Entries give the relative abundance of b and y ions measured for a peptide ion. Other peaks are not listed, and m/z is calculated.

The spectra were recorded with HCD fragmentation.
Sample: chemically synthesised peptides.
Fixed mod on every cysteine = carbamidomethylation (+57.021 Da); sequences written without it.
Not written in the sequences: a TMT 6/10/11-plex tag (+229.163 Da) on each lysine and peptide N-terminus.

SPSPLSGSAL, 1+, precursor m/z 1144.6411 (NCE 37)
203.139	3	y2
317.202	100	b1
414.255	6	b2
434.225	6	y5
501.287	73	b3
547.309	1	y6
598.340	5	b4
644.361	22	y7
711.424	24	b5
731.393	2	y8
798.456	14	b6
828.446	6	y9
855.477	10	b7
942.509	11	b8
1013.547	5	b9

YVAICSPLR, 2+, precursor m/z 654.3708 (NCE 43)
175.119	100	y1
288.203	4	y2
385.256	17	y3
393.234	57	b1
472.288	13	y4
492.302	51	b2
563.339	87	b3
632.318	10	y5
676.423	35	b4
816.440	25	y7
836.454	14	b5
915.508	20	y8
923.486	12	b6

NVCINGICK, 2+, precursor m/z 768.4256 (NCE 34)
344.213	100	b1
376.276	67	y1
443.282	65	b2
536.306	83	y2
603.312	73	b3
649.390	7	y3
706.412	48	y4
716.396	35	b4
820.455	66	y5
830.439	30	b5
887.461	29	b6
933.539	24	y6
1000.545	29	b7
1093.570	46	y7
1160.575	11	b8
1192.638	19	y8

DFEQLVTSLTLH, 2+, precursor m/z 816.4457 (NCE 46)
156.077	100	y1
269.161	11	y2
345.197	19	b1
370.208	2	y3
492.266	14	b2
621.308	38	b3
749.367	81	b4
862.451	48	b5
961.519	15	b6
1062.567	4	b7
1149.599	2	b8